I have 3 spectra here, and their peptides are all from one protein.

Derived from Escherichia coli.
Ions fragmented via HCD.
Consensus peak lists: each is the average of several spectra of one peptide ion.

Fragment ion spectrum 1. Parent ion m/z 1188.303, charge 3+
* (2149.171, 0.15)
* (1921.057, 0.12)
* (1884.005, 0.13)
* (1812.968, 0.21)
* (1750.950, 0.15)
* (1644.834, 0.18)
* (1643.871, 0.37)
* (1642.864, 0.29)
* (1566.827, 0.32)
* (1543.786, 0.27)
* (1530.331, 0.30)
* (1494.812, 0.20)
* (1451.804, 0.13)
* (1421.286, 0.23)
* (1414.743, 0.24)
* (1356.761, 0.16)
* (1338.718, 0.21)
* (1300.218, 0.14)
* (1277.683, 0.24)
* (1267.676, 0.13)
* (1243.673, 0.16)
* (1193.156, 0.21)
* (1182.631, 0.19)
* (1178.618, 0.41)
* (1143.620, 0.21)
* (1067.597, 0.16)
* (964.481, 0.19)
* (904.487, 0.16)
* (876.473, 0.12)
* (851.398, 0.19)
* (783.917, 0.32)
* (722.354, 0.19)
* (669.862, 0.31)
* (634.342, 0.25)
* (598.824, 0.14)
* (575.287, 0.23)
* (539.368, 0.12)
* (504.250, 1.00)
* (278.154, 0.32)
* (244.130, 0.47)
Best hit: RVAVIGGGNSGVEAAIDLAGIVEHVTLLEFAPEMK
Confidence: 99%
Interpreted peaks:
  504.250 y(4)
  244.130 SGV internal
  1178.618 y(10)
  1643.871 y(14) iso1
  1566.827 b(17)
  783.917 b(17)(2+)
  278.154 y(2)
  669.862 b(15)(2+)
  1530.331 b(31)(2+)
  1642.864 y(14)
  1543.786 y(13)
  634.342 b(14)(2+)
  1414.743 y(12)
  1277.683 y(11)
  1421.286 b(29)(2+)
  575.287 y(5)
  1338.718 b(15)
  1143.620 b(24)(2+)
  1812.968 y(16)
  1193.156 b(25)(2+)
  1494.812 b(30)(2+)
  851.398 y(7)
  722.354 y(6)
  1182.631 p-17(3+)
  964.481 y(8)
  904.487 b(20)(2+)
  1243.673 b(26)(2+)
  1356.761 b(28)(2+)
  1067.597 b(12)
  2149.171 b(23)
  1750.950 b(19)
  1300.218 b(27)(2+)
  598.824 b(13)(2+)
  1451.804 b(16)
  1267.676 b(14)
  1884.005 y(17)
  539.368 b(5)
  1921.057 b(21)

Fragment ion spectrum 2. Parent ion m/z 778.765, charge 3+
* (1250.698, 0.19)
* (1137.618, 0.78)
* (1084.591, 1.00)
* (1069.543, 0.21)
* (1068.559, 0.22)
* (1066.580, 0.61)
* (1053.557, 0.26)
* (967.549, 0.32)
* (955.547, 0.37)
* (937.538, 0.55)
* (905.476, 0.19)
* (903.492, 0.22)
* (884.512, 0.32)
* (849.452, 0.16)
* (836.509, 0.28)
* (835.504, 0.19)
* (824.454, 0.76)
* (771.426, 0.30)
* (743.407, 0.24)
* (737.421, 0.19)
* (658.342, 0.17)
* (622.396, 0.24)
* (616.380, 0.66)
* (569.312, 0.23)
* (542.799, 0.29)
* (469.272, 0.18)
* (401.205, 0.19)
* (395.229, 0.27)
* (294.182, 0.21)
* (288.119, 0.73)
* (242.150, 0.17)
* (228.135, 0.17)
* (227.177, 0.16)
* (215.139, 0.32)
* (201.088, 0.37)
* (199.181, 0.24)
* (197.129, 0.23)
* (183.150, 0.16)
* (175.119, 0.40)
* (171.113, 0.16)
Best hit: SAEIKELLAEIAELSDKVTFK
Confidence: 99%
Interpreted peaks:
  1084.591 b(10)
  1137.618 y(10)
  824.454 y(7)
  288.119 b(3)
  1066.580 y(9)
  937.538 y(8)
  201.088 AE internal
  955.547 b(9)
  967.549 y(17)(2+)
  884.512 b(8)
  771.426 b(7)
  542.799 b(10)(2+)
  395.229 y(3)
  622.396 y(5)
  199.181 LL-28 internal
  569.312 y(10)(2+)
  903.492 y(16)(2+)
  294.182 y(2)
  1250.698 y(11)
  737.421 y(6)
  401.205 b(4)
  469.272 y(8)(2+)
  658.342 b(6)
  227.177 LL internal

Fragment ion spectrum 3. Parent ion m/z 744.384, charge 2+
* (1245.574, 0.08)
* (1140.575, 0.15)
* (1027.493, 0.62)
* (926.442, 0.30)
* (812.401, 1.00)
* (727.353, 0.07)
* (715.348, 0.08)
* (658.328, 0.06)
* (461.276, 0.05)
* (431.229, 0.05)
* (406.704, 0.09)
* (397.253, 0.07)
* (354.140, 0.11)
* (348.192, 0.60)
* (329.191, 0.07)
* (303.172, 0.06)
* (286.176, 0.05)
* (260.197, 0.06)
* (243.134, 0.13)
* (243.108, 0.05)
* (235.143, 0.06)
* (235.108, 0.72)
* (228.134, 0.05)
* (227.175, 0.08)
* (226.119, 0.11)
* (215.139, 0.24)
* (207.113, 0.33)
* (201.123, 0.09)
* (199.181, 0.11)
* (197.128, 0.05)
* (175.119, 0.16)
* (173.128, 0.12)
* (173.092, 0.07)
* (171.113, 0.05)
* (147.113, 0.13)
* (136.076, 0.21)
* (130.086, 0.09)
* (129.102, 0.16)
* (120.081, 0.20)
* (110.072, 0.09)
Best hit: SFLITNPGSNQGPR
Confidence: 99%
Interpreted peaks:
  812.401 y(8)
  235.108 b(2)
  1027.493 y(10)
  348.192 b(3)
  207.113 a(2)
  926.442 y(9)
  215.139 IT internal
  120.081 immonium F
  175.119 y(1)
  1140.575 y(11)
  199.181 LI-28 internal
  406.704 y(8)(2+)
  227.175 LI internal
  715.348 y(7)
  329.191 y(3)
  658.328 y(6)
  197.128 IT-18 internal
  461.276 b(4)
  243.108 NQ internal

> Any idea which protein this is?
Alkyl hydroperoxide reductase subunit F (ahpF, P35340).

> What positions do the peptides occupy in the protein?
SAEIKELLAEIAELSDKVTFK (33-53), SFLITNPGSNQGPR (64-77), RVAVIGGGNSGVEAAIDLAGIVEHVTLLEFAPEMK (357-391).

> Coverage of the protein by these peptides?
The peptides cover 70 of the 521 residues, i.e. 13%.